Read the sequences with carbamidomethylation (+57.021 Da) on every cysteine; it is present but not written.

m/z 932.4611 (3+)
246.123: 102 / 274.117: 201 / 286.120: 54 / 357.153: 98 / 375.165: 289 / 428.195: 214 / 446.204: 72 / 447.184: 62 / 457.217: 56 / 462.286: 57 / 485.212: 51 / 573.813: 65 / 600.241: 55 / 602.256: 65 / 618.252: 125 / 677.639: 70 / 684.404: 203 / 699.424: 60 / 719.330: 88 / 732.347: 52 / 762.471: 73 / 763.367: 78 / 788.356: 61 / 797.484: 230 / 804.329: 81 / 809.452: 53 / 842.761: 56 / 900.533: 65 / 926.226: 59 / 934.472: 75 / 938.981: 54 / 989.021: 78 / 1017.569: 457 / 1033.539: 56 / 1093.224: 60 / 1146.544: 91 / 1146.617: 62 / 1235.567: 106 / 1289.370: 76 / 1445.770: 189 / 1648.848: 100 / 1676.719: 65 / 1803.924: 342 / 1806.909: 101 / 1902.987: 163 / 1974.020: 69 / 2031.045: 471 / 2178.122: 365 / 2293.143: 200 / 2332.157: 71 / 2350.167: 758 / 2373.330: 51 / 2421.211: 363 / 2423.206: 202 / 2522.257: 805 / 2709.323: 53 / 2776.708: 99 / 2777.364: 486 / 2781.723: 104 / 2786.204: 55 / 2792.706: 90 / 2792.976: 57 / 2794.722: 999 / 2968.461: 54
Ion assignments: 684.40 = y_6, 797.48 = y_7, 1017.57 = y_9, 1146.62 = y_10, 573.81 = y_10^2, 1445.77 = y_12, 1803.92 = y_16, 1902.99 = y_17, 1974.02 = y_18, 2031.05 = y_19, 2178.12 = y_20, 2293.14 = y_21, 2350.17 = y_22, 2421.21 = y_23, 2522.26 = y_24, 274.12 = b_2, 375.17 = b_3, 446.20 = b_4, 618.25 = b_6, 2332.16 = y_22-H2O, 357.15 = b_3-H2O, 428.20 = b_4-H2O, 485.21 = b_5-H2O, 600.24 = b_6-H2O, 804.33 = b_8-H2O, 246.12 = a_2
Candidate peptides:
#1 SWTAGDFGAVGATEWLEGYLSSLHLK: secure
Mods: none
Elemental formula: C129H187N31O39
Theoretical neutral mass: 2794.3602 Da
Error: +0.4 ppm
Bond coverage: 14 of 25
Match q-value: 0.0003
Protein's organism: Mus musculus
Order taken from the database: S1-W2, G11-E14, W15-L16, G18-Y19, S21-K26

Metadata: Sample from Mus musculus. Sample conditions: treatment: proximity-dependent biotinylation of Lima1 interactors; extract: anti-biotin antibody enrichment of biotinylated peptides. The peptides come from proteins digested with trypsin. Note that the instrument was timsTOF Pro. Where isotope peaks gave a fragment's charge, it was converted to its singly charged m/z.